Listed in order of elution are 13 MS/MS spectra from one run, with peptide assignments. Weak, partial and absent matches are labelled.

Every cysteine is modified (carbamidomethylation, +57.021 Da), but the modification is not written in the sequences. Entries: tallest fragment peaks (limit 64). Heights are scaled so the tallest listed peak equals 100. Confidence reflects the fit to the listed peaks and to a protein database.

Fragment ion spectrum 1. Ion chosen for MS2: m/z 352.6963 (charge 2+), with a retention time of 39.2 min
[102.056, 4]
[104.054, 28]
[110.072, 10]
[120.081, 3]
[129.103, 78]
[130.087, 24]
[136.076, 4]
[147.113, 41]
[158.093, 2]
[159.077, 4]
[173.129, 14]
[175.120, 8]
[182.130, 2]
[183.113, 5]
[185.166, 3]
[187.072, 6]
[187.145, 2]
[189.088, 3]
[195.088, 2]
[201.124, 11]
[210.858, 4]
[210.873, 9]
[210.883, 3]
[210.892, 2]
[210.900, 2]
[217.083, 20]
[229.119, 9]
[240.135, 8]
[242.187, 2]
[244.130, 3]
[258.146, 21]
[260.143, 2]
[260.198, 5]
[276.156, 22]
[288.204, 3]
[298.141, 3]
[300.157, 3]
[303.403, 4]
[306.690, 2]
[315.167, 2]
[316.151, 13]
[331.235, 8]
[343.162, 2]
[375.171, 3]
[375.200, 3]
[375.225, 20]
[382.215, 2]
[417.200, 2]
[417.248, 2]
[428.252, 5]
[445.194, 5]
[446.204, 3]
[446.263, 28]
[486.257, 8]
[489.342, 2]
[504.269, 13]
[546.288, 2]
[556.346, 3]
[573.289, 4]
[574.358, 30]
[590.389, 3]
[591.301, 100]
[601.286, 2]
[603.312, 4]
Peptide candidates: none found

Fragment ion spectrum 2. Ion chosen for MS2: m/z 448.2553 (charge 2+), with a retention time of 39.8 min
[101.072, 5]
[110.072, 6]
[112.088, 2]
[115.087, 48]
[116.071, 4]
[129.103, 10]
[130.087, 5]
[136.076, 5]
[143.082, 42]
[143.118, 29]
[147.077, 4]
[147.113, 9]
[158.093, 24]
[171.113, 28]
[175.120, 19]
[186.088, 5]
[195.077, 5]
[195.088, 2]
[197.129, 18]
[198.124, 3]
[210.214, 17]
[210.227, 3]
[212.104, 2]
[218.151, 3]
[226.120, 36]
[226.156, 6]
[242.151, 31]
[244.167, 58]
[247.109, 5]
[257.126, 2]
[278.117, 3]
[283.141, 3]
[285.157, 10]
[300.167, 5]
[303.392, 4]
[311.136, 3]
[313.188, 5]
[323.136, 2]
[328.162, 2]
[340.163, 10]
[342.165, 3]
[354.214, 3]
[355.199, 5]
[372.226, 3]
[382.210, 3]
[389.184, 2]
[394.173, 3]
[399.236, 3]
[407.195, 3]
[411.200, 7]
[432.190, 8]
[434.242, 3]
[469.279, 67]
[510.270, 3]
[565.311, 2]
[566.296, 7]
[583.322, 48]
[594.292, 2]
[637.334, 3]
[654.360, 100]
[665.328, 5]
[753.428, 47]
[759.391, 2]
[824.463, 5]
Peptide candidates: no peptide assigned

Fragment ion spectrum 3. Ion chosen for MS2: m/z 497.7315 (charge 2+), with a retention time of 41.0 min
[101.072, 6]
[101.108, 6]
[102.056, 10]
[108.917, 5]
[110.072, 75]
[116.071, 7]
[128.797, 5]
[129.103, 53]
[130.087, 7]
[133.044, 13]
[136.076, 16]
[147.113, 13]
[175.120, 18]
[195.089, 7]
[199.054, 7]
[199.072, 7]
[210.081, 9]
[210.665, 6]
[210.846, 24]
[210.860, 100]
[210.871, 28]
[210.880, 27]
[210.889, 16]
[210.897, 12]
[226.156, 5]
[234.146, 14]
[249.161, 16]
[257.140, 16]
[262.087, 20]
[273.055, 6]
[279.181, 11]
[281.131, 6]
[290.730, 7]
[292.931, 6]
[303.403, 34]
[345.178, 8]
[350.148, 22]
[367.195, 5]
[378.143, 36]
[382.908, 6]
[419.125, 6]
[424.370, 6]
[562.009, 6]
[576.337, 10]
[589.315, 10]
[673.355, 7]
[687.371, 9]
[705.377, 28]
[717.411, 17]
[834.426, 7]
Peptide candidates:
1. CEETLQSK: 90%
Mass error: +4.8 ppm
Matched intensity: 26%
Order taken from the database: T4-Q6
Assignments:
[101.072, 6] immonium Q
[101.108, 6] immonium K
[102.056, 10] immonium E
[108.917, 5] ?
[110.072, 75] ?
[116.071, 7] ?
[128.797, 5] ?
[129.103, 53] y(1)-H2O
[130.087, 7] y(1)-NH3
[133.044, 13] a(1)
[136.076, 16] ?
[147.113, 13] y(1)
[175.120, 18] ?
[195.089, 7] ?
[199.054, 7] ?
[199.072, 7] ?
[210.081, 9] ?
[210.665, 6] ?
[210.846, 24] ?
[210.860, 100] ?
[210.871, 28] ?
[210.880, 27] ?
[210.889, 16] ?
[210.897, 12] ?
[226.156, 5] ?
[234.146, 14] y(2)
[249.161, 16] ?
[257.140, 16] ?
[262.087, 20] a(2)
[273.055, 6] ?
[279.181, 11] ?
[281.131, 6] ?
[290.730, 7] ?
[292.931, 6] ?
[303.403, 34] ?
[345.178, 8] y(3)-NH3
[350.148, 22] ?
[367.195, 5] ?
[378.143, 36] ?
[382.908, 6] ?
[419.125, 6] b(3)
[424.370, 6] ?
[562.009, 6] ?
[576.337, 10] y(5)
[589.315, 10] ?
[673.355, 7] ?
[687.371, 9] y(6)-H2O
[705.377, 28] y(6)
[717.411, 17] ?
[834.426, 7] y(7)

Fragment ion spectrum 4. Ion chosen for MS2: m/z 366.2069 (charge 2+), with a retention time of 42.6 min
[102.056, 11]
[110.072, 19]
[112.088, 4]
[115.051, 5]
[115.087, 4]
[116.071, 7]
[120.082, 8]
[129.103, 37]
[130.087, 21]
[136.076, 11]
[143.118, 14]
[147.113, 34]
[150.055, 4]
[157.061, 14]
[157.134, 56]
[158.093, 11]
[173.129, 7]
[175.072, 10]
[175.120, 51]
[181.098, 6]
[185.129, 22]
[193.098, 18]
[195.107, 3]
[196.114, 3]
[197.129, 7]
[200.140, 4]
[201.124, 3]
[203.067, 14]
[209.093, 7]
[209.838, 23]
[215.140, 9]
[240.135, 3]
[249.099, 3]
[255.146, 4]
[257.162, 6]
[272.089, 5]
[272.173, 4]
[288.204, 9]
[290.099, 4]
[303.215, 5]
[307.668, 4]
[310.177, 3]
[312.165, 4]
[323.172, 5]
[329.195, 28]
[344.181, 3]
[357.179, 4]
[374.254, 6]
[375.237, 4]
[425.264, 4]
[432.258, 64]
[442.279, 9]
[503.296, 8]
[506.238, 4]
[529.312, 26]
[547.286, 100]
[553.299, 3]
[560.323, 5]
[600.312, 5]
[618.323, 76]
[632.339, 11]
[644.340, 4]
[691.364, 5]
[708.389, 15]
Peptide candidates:
1. LADGTVR: 90%
Mass error: +2.6 ppm
Matched intensity: 46%
Protein: V-type proton ATPase subunit B (Vha55, P31409)
Protein positions: 55-61
Taxon: Drosophila melanogaster
Order taken from the database: T5-V6
Assignments:
[102.056, 11] ?
[110.072, 19] ?
[112.088, 4] immonium R-NH3
[115.051, 5] ?
[115.087, 4] ?
[116.071, 7] ?
[120.082, 8] ?
[129.103, 37] ?
[130.087, 21] ?
[136.076, 11] ?
[143.118, 14] ?
[147.113, 34] ?
[150.055, 4] ?
[157.061, 14] ?
[157.134, 56] a(2)
[158.093, 11] y(1)-NH3
[173.129, 7] int. TV-CO
[175.072, 10] ?
[175.120, 51] y(1)
[181.098, 6] ?
[185.129, 22] b(2)
[193.098, 18] ?
[195.107, 3] ?
[196.114, 3] ?
[197.129, 7] ?
[200.140, 4] ?
[201.124, 3] int. TV
[203.067, 14] ?
[209.093, 7] ?
[209.838, 23] ?
[215.140, 9] ?
[240.135, 3] ?
[249.099, 3] ?
[255.146, 4] ?
[257.162, 6] y(2)-NH3
[272.089, 5] ?
[272.173, 4] ?
[288.204, 9] ?
[290.099, 4] ?
[303.215, 5] ?
[307.668, 4] ?
[310.177, 3] ?
[312.165, 4] ?
[323.172, 5] ?
[329.195, 28] ?
[344.181, 3] ?
[357.179, 4] b(4)
[374.254, 6] ?
[375.237, 4] y(3)
[425.264, 4] ?
[432.258, 64] y(4)
[442.279, 9] ?
[503.296, 8] ?
[506.238, 4] ?
[529.312, 26] ?
[547.286, 100] y(5)
[553.299, 3] ?
[560.323, 5] ?
[600.312, 5] y(6)-H2O
[618.323, 76] y(6)
[632.339, 11] ?
[644.340, 4] ?
[691.364, 5] ?
[708.389, 15] ?

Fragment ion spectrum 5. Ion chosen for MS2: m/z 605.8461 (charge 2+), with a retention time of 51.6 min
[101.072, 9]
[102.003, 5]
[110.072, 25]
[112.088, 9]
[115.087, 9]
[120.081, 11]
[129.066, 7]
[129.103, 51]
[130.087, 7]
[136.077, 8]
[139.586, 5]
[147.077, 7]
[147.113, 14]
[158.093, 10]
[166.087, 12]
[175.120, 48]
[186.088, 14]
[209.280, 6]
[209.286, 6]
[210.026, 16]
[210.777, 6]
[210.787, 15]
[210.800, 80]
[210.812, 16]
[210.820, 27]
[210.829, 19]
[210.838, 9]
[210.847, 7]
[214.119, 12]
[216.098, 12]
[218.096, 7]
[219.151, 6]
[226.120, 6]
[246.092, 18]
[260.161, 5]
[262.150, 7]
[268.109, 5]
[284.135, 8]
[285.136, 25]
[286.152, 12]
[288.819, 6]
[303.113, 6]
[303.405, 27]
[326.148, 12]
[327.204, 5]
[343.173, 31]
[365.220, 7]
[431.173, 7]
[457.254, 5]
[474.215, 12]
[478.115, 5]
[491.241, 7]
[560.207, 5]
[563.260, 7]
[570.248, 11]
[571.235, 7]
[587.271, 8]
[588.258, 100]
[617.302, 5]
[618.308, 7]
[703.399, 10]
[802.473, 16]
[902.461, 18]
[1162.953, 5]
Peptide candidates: no reliable match

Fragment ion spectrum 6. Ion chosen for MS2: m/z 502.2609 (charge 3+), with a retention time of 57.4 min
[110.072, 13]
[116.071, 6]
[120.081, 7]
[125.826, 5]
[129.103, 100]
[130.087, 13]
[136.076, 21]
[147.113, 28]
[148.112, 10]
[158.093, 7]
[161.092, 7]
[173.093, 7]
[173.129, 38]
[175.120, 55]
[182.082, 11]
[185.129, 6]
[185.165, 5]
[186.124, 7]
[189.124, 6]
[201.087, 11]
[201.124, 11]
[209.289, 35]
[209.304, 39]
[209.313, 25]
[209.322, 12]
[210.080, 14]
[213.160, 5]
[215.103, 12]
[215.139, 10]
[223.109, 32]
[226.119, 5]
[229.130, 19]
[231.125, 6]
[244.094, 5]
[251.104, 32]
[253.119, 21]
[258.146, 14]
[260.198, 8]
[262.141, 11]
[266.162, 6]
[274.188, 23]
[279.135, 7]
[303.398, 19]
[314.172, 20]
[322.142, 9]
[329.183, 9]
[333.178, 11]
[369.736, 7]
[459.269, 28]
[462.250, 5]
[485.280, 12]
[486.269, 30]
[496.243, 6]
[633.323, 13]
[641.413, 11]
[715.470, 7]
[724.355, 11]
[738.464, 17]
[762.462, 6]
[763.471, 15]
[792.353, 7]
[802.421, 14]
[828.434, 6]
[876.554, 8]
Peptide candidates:
1. KHKNCLDLYADK: 90%
Mass error: +7.0 ppm
Matched intensity: 22%
Protein: 2-oxoglutarate dehydrogenase, mitochondrial (Ogdh1, A8JNU6)
Protein positions: 526-537
Taxon: Drosophila melanogaster
Order taken from the database: K1-H2, K3-L6, D7-L8
Assignments:
[110.072, 13] immonium H
[116.071, 6] ?
[120.081, 7] ?
[125.826, 5] ?
[129.103, 100] y(1)-H2O
[130.087, 13] y(1)-NH3
[136.076, 21] immonium Y
[147.113, 28] y(1)
[148.112, 10] ?
[158.093, 7] ?
[161.092, 7] ?
[173.093, 7] ?
[173.129, 38] ?
[175.120, 55] ?
[182.082, 11] ?
[185.129, 6] ?
[185.165, 5] ?
[186.124, 7] ?
[189.124, 6] ?
[201.087, 11] ?
[201.124, 11] ?
[209.289, 35] ?
[209.304, 39] ?
[209.313, 25] ?
[209.322, 12] ?
[210.080, 14] ?
[213.160, 5] ?
[215.103, 12] ?
[215.139, 10] ?
[223.109, 32] ?
[226.119, 5] ?
[229.130, 19] ?
[231.125, 6] ?
[244.094, 5] ?
[251.104, 32] ?
[253.119, 21] ?
[258.146, 14] ?
[260.198, 8] ?
[262.141, 11] y(2)
[266.162, 6] b(2)
[274.188, 23] ?
[279.135, 7] ?
[303.398, 19] ?
[314.172, 20] ?
[322.142, 9] ?
[329.183, 9] ?
[333.178, 11] y(3)
[369.736, 7] ?
[459.269, 28] ?
[462.250, 5] ?
[485.280, 12] ?
[486.269, 30] ?
[496.243, 6] y(4)
[633.323, 13] ?
[641.413, 11] ?
[715.470, 7] ?
[724.355, 11] y(6)
[738.464, 17] ?
[762.462, 6] ?
[763.471, 15] ?
[792.353, 7] ?
[802.421, 14] ?
[828.434, 6] ?
[876.554, 8] ?

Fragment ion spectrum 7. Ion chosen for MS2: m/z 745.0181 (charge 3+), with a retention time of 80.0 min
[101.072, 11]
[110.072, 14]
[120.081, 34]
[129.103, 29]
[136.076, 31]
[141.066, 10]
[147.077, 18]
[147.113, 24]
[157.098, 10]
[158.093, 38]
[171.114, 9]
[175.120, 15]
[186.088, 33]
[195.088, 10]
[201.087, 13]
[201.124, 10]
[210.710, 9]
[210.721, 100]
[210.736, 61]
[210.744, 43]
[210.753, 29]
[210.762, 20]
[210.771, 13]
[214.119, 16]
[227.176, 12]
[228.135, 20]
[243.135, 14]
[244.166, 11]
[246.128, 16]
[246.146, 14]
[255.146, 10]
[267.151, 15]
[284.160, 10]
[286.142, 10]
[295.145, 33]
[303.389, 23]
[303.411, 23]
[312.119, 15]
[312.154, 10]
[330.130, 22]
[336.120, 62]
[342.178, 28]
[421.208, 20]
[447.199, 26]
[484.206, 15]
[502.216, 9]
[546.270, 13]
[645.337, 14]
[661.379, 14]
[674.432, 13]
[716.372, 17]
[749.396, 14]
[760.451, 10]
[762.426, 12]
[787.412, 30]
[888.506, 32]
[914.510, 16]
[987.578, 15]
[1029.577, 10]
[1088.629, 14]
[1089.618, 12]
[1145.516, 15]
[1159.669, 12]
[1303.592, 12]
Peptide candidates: unknown

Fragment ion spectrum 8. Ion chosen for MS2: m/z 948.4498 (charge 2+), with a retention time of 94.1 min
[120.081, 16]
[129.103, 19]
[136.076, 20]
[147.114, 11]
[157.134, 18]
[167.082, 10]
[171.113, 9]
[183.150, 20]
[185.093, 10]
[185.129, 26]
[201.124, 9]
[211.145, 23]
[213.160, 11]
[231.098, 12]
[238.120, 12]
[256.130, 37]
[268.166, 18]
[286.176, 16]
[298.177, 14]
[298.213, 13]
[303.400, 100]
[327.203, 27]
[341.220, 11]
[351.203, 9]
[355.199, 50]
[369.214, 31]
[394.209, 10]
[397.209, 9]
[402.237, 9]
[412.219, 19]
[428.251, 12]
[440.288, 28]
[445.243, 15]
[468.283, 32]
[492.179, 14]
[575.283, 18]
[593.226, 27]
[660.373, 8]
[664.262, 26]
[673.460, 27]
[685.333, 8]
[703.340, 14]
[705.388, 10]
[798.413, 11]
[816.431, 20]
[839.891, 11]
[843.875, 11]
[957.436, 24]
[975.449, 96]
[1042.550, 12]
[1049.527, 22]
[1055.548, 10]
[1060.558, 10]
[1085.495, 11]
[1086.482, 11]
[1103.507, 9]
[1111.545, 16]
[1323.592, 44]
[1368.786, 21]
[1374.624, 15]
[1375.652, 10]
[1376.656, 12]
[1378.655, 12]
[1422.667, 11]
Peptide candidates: none found

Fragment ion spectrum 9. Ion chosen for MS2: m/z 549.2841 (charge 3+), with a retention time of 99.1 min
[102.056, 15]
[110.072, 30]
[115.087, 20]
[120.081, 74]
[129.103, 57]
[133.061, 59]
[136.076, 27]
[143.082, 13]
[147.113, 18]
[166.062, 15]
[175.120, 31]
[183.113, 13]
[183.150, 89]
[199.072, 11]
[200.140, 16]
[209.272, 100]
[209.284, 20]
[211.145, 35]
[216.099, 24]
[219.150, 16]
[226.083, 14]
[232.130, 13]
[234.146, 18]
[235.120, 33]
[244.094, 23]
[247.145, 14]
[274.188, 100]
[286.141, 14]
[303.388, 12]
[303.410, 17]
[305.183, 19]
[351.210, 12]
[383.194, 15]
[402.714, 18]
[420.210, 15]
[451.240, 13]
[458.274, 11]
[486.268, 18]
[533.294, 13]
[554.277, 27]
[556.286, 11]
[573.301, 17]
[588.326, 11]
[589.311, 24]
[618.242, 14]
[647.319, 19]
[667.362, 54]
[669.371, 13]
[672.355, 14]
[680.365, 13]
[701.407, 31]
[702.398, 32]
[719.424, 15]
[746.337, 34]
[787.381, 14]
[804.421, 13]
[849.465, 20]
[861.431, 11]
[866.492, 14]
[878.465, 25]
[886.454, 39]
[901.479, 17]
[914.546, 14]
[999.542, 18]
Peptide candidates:
1. AAPIGDLFCKSPDVR: 95%
Mass error: +0.7 ppm
Matched intensity: 21%
Protein: Succinate-semialdehyde dehydrogenase (Ssadh, Q9VBP6)
Protein positions: 235-249
Taxon: Drosophila melanogaster
Order taken from the database: P3-I4, G5-F8, C9-K10, P12-D13
Assignments:
[102.056, 15] ?
[110.072, 30] ?
[115.087, 20] a(2)
[120.081, 74] immonium F
[129.103, 57] ?
[133.061, 59] ?
[136.076, 27] ?
[143.082, 13] b(2)
[147.113, 18] ?
[166.062, 15] ?
[175.120, 31] y(1)
[183.113, 13] ?
[183.150, 89] ?
[199.072, 11] ?
[200.140, 16] ?
[209.272, 100] ?
[209.284, 20] ?
[211.145, 35] ?
[216.099, 24] ?
[219.150, 16] ?
[226.083, 14] ?
[232.130, 13] ?
[234.146, 18] ?
[235.120, 33] ?
[244.094, 23] ?
[247.145, 14] ?
[274.188, 100] y(2)
[286.141, 14] int. IGD
[303.388, 12] ?
[303.410, 17] ?
[305.183, 19] ?
[351.210, 12] ?
[383.194, 15] int. PIGD
[402.714, 18] ?
[420.210, 15] ?
[451.240, 13] ?
[458.274, 11] ?
[486.268, 18] y(4)
[533.294, 13] ?
[554.277, 27] ?
[556.286, 11] ?
[573.301, 17] y(5)
[588.326, 11] ?
[589.311, 24] ?
[618.242, 14] ?
[647.319, 19] y(11)++
[667.362, 54] ?
[669.371, 13] ?
[672.355, 14] ?
[680.365, 13] ?
[701.407, 31] ?
[702.398, 32] ?
[719.424, 15] ?
[746.337, 34] ?
[787.381, 14] ?
[804.421, 13] ?
[849.465, 20] ?
[861.431, 11] y(7)
[866.492, 14] ?
[878.465, 25] ?
[886.454, 39] ?
[901.479, 17] ?
[914.546, 14] ?
[999.542, 18] ?
Looks chimeric with: KPEEFDPHLTFMR, charge 3, m/z 549.61; its peaks: 554.28 is y(4), 667.36 is y(5), 746.34 is b(6), 804.42 is y(6), 901.48 is y(7)

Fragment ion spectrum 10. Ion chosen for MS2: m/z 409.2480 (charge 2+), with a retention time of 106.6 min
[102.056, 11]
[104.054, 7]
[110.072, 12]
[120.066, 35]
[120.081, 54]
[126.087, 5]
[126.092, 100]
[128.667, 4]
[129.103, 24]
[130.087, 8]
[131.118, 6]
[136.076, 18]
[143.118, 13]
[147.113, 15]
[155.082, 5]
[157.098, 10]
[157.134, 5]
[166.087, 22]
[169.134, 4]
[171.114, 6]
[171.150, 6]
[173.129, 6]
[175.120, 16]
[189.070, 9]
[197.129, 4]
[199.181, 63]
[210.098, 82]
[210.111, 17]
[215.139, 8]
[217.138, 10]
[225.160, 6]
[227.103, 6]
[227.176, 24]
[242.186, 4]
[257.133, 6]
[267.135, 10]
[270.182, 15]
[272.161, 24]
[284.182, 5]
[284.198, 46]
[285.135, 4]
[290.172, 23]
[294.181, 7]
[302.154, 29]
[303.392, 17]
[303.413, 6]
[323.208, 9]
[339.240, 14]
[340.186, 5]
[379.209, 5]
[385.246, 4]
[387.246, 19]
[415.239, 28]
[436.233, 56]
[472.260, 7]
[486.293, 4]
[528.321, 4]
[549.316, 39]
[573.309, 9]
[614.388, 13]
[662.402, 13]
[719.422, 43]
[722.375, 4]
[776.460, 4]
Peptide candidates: no peptide assigned
Several fragments fit a peptide of similar m/z: VGLLGFGR, charge 2, m/z 409.75; its peaks: 157.10 is b(2), 175.12 is y(1), 270.18 is b(3), 379.21 is y(3), 436.23 is y(4), 549.32 is y(5), 662.40 is y(6), 719.42 is y(7)

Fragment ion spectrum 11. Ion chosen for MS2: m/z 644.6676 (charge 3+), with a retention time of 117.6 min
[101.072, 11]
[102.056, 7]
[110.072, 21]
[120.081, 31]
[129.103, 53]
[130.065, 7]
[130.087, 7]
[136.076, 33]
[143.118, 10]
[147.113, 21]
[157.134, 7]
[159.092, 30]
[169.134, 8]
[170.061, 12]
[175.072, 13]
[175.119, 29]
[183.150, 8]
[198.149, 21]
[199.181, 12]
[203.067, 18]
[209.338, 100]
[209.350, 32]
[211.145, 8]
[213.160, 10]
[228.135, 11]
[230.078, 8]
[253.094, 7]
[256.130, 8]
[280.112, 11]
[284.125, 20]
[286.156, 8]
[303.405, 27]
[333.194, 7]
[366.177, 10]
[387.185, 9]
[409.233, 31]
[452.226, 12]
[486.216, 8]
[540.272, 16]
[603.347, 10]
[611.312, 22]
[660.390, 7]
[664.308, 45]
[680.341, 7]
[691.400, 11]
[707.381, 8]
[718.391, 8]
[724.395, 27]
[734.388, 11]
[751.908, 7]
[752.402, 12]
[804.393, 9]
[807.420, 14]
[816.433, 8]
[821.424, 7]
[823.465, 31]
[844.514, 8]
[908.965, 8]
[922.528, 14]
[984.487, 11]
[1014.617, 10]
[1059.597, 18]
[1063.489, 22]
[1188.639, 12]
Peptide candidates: no reliable match

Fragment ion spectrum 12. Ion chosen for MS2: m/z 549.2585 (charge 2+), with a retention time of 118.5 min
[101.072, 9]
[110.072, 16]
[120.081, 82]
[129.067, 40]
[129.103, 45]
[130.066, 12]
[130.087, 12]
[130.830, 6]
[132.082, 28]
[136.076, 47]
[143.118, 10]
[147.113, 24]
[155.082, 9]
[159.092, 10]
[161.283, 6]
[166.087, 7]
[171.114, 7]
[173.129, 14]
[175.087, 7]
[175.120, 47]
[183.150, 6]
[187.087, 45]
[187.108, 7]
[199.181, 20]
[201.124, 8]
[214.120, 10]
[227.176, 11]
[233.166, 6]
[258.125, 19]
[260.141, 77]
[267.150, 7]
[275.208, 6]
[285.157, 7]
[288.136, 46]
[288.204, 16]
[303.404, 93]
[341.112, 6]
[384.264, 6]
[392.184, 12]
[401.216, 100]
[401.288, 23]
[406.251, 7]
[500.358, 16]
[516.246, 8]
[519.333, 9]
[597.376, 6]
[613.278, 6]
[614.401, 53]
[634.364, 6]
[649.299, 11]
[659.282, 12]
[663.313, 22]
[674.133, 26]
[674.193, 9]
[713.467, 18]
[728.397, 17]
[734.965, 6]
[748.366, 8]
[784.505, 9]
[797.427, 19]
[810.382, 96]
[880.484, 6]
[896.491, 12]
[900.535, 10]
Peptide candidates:
1. TWFFDPER: 85%
Mass error: +4.2 ppm
Matched intensity: 36%
Protein: Protein croquemort (crq, Q27367)
Protein positions: 120-127
Taxon: Drosophila melanogaster
Order taken from the database: T1-W2, P6-E7
Assignments:
[101.072, 9] ?
[110.072, 16] ?
[120.081, 82] immonium F
[129.067, 40] ?
[129.103, 45] ?
[130.066, 12] ?
[130.087, 12] ?
[130.830, 6] ?
[132.082, 28] ?
[136.076, 47] ?
[143.118, 10] ?
[147.113, 24] ?
[155.082, 9] ?
[159.092, 10] immonium W
[161.283, 6] ?
[166.087, 7] ?
[171.114, 7] ?
[173.129, 14] ?
[175.087, 7] ?
[175.120, 47] y(1)
[183.150, 6] ?
[187.087, 45] ?
[187.108, 7] ?
[199.181, 20] ?
[201.124, 8] ?
[214.120, 10] ?
[227.176, 11] ?
[233.166, 6] ?
[258.125, 19] ?
[260.141, 77] a(2)
[267.150, 7] ?
[275.208, 6] ?
[285.157, 7] ?
[288.136, 46] b(2)
[288.204, 16] ?
[303.404, 93] ?
[341.112, 6] ?
[384.264, 6] ?
[392.184, 12] ?
[401.216, 100] y(3)
[401.288, 23] ?
[406.251, 7] ?
[500.358, 16] ?
[516.246, 8] y(4)
[519.333, 9] ?
[597.376, 6] ?
[613.278, 6] ?
[614.401, 53] ?
[634.364, 6] ?
[649.299, 11] ?
[659.282, 12] ?
[663.313, 22] y(5)
[674.133, 26] ?
[674.193, 9] ?
[713.467, 18] ?
[728.397, 17] ?
[734.965, 6] ?
[748.366, 8] ?
[784.505, 9] ?
[797.427, 19] ?
[810.382, 96] y(6)
[880.484, 6] ?
[896.491, 12] ?
[900.535, 10] ?
Looks chimeric with: LSPGFNQDAVNVILR, charge 3, m/z 548.30; its peaks: 201.12 is b(2), 288.20 is y(2), 401.29 is y(3), 500.36 is y(4), 614.40 is y(5), 713.47 is y(6), 784.51 is y(7)

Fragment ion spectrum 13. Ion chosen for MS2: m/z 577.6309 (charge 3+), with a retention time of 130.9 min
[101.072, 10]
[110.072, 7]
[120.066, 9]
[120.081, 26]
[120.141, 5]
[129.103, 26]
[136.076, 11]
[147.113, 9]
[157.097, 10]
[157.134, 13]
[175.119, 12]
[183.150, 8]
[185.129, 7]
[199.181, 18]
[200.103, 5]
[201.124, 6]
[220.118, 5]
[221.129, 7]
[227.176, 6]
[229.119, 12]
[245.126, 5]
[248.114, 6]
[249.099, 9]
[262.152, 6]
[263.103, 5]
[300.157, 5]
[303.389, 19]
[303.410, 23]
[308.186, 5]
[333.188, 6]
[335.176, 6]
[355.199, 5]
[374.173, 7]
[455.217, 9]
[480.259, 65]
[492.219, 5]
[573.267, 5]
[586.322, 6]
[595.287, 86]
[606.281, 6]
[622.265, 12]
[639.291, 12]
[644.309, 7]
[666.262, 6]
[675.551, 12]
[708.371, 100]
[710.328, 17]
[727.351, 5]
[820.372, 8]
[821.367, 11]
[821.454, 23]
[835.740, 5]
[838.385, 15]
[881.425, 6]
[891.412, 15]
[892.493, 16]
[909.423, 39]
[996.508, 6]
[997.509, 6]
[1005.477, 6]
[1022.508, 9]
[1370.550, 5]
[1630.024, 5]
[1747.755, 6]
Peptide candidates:
1. TVDDITVHAALDFWK: 90%
Mass error: +1.9 ppm
Matched intensity: 40%
Protein: Uncharacterized protein (Dmel\CG33645, Q4ABF6)
Protein positions: 66-80
Taxon: Drosophila melanogaster
Order taken from the database: T1-V2, D3-H8
Assignments:
[101.072, 10] ?
[110.072, 7] immonium H
[120.066, 9] ?
[120.081, 26] immonium F
[120.141, 5] ?
[129.103, 26] y(1)-H2O
[136.076, 11] ?
[147.113, 9] y(1)
[157.097, 10] ?
[157.134, 13] ?
[175.119, 12] ?
[183.150, 8] ?
[185.129, 7] ?
[199.181, 18] ?
[200.103, 5] ?
[201.124, 6] b(2)
[220.118, 5] ?
[221.129, 7] ?
[227.176, 6] ?
[229.119, 12] ?
[245.126, 5] ?
[248.114, 6] ?
[249.099, 9] ?
[262.152, 6] ?
[263.103, 5] ?
[300.157, 5] int. ALD
[303.389, 19] ?
[303.410, 23] ?
[308.186, 5] ?
[333.188, 6] y(2)
[335.176, 6] ?
[355.199, 5] ?
[374.173, 7] ?
[455.217, 9] ?
[480.259, 65] y(3)
[492.219, 5] ?
[573.267, 5] ?
[586.322, 6] ?
[595.287, 86] y(4)
[606.281, 6] ?
[622.265, 12] ?
[639.291, 12] ?
[644.309, 7] ?
[666.262, 6] ?
[675.551, 12] ?
[708.371, 100] y(5)
[710.328, 17] ?
[727.351, 5] ?
[820.372, 8] ?
[821.367, 11] ?
[821.454, 23] ?
[835.740, 5] ?
[838.385, 15] ?
[881.425, 6] b(8)
[891.412, 15] ?
[892.493, 16] ?
[909.423, 39] ?
[996.508, 6] ?
[997.509, 6] ?
[1005.477, 6] ?
[1022.508, 9] ?
[1370.550, 5] ?
[1630.024, 5] ?
[1747.755, 6] ?

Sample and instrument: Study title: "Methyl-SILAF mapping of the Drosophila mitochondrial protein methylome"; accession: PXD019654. Organism: Drosophila melanogaster. Enzyme used for proteolysis: trypsin. Fragmentation was carried out by HCD.